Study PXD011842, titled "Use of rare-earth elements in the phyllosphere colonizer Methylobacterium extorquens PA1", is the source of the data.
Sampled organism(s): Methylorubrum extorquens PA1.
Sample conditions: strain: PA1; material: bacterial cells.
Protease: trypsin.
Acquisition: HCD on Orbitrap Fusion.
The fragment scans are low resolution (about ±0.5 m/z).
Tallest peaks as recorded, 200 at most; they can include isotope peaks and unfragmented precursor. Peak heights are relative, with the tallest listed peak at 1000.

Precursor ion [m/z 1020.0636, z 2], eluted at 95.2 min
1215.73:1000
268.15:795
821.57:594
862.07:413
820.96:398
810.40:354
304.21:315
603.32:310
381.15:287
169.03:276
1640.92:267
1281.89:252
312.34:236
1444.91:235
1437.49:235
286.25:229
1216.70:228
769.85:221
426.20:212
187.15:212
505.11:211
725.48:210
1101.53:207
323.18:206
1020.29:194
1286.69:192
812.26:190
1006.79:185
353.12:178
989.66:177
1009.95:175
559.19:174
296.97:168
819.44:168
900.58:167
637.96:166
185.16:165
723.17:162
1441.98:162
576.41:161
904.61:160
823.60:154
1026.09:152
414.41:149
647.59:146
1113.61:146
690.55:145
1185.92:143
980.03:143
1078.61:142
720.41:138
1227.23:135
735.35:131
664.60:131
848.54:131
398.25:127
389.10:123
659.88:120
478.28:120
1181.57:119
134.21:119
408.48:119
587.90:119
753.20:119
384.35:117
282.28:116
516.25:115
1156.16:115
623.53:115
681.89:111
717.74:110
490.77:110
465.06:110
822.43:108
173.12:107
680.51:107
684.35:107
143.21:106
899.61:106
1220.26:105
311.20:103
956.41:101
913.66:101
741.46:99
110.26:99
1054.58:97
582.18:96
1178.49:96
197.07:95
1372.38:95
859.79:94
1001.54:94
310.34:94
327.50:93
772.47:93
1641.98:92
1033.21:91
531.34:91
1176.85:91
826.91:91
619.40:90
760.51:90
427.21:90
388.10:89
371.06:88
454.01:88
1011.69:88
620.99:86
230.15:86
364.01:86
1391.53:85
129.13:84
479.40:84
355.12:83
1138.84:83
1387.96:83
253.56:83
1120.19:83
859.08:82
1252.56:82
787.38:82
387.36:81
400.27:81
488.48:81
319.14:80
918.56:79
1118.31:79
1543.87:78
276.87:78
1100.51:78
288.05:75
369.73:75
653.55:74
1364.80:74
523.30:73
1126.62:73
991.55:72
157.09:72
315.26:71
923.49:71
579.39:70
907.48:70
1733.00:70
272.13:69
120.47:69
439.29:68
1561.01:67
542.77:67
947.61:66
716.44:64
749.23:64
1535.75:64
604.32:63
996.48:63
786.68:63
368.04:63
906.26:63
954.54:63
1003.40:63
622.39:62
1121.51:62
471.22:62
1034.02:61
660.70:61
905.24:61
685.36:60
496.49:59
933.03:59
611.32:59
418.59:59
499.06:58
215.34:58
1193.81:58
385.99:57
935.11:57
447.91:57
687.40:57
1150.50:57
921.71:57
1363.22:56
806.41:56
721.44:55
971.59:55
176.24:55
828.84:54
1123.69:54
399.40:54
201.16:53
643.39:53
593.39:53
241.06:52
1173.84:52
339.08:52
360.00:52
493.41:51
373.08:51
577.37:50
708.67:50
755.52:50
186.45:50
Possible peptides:
1. LATIPVGTAPFALALSPDER, probability 99%
Calculated mass: 2038.1099 Da | Precursor mass error: +1.4 ppm | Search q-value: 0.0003 | Measured neutral mass: 2038.113 Da | Order not fixed by the main ion series: L1-A2, G7-T8, P17-D18, E19-R20
Interpreted peaks:
  185.16 b2
  268.15 b3-H2O
  286.25 b3
  304.21 y2
  478.28 b5-H2O
  496.49 b5
  516.25 y4
  603.32 y5
  604.32 y5 iso1
  716.44 y6
  723.17 y14++
  725.48 a8
  772.47 y15++
  787.38 y7
  820.96 y16++
  900.58 y8
  921.71 b10
  971.59 y9
  1215.73 y11
  1216.70 y11 iso1
  1286.69 y12
  1444.91 y14
  1543.87 y15
  1640.92 y16
  1641.98 y16 iso1